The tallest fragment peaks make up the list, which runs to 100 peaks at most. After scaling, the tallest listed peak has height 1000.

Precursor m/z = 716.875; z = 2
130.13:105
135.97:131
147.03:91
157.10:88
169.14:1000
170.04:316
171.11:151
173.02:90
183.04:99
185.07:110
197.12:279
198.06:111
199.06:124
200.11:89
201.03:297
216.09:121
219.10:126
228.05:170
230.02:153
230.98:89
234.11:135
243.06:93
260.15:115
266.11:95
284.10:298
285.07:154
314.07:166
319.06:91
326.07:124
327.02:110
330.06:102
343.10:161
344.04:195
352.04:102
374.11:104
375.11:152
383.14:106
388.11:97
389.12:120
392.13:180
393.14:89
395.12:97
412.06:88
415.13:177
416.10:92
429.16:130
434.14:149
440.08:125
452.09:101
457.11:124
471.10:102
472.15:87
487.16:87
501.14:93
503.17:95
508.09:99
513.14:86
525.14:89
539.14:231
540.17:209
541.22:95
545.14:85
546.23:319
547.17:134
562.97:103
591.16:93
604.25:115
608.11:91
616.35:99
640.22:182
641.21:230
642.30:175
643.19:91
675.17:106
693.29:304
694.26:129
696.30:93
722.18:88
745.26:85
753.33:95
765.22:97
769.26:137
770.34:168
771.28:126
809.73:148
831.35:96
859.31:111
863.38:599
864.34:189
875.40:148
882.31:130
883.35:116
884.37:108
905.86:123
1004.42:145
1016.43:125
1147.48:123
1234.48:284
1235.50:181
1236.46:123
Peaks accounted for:
y1	147.03
y2	260.15
y3	375.11
y5	546.23
y6	693.29
y8	863.38
b2	228.05
b3	343.10
b4	457.11
b3-NH3	326.07
b4-NH3	440.08
a4	429.16
y5 isotope	547.17
y6 isotope	694.26
y8 isotope	864.34
Best hit: INDNIGLFGNDIK
Confidence in the match: 0.99
Calculated monoisotopic mass: 1431.7358 Da
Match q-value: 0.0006
From protein: Cell surface protein (Tery_1874, Q114E4)
Position in protein: 453-465
Species: Trichodesmium erythraeum
Observed mass: 1431.735 Da
Order taken from the database: I1-N2, G6-L7, G9-N10

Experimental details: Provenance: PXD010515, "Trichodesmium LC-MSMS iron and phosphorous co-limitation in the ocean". Sample source (organism): Trichodesmium erythraeum IMS101. Conditions of this sample: strain: IMS101. The digest was prepared with trypsin. Tandem mass spectra were obtained on Orbitrap Fusion. Fragments were measured at unit resolution, so match them within 0.5 m/z.